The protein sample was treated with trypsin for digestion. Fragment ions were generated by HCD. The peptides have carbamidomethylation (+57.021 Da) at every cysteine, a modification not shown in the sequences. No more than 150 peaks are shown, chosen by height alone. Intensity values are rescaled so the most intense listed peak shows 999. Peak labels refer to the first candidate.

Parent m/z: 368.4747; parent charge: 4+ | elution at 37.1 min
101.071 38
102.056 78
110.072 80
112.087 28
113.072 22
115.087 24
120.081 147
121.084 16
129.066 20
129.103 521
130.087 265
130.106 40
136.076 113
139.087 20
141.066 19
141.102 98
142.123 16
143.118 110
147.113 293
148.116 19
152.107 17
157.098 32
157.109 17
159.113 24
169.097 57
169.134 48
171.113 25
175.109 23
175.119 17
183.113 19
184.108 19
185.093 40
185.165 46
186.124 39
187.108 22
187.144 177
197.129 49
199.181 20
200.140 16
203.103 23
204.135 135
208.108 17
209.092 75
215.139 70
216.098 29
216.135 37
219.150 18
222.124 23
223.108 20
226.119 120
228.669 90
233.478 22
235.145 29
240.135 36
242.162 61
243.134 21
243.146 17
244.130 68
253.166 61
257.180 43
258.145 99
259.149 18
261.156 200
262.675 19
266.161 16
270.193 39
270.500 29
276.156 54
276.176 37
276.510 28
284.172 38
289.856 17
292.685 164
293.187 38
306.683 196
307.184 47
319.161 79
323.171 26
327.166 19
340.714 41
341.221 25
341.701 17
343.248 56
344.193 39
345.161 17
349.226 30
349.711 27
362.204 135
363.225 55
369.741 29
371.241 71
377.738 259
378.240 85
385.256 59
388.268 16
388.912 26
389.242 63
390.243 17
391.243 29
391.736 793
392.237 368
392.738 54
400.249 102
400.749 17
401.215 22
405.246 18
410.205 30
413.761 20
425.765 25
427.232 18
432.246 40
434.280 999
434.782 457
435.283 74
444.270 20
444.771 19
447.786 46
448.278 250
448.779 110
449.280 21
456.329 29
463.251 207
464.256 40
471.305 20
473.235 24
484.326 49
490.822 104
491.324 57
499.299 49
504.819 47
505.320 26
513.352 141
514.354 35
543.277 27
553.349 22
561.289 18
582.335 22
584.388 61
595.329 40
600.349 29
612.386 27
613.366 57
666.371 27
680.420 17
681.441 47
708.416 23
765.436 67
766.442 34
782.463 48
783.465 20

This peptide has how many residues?
It has 13 residues.

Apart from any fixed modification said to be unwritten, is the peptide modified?
No.

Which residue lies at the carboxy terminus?
Lysine, i.e. K.

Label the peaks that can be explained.
y1: 147.11
y2: 261.16
y3: 362.20
y4: 463.25
b2: 171.11
b4^2: 242.16
b5^2: 306.68
b6^2: 363.23
b7: 782.46
b7^2: 391.74
b8^2: 448.28
b9^2: 504.82
y1-H2O: 129.10
y1-NH3: 130.09
y2-H2O: 243.15
y2-NH3: 244.13
y3-H2O: 344.19
b5-NH3: 595.33
b6-NH3: 708.42
b7-NH3: 765.44
a2: 143.12
imm E: 102.06
imm R-NH3: 112.09
y1-H2O M+1: 130.11
y1 M+1: 148.12
b5^2 M+1: 307.18
b7^2 M+1: 392.24
b7^2 M+2: 392.74
b8^2 M+1: 448.78
b8^2 M+2: 449.28
y4 M+1: 464.26
b9^2 M+1: 505.32
b7-NH3 M+1: 766.44
b7 M+1: 783.47

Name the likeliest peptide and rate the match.
1) VARREIGILTTNK (very high)

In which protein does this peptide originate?
Abl interactor 1 (Abi1, Q8CBW3), residues 104 to 116 (shared; other genes: 1).

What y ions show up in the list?
y1, y2, y3 and y4.

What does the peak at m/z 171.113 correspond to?
Identity of m/z 171.113: b2 - the first 2 residues (VA), charge 1+.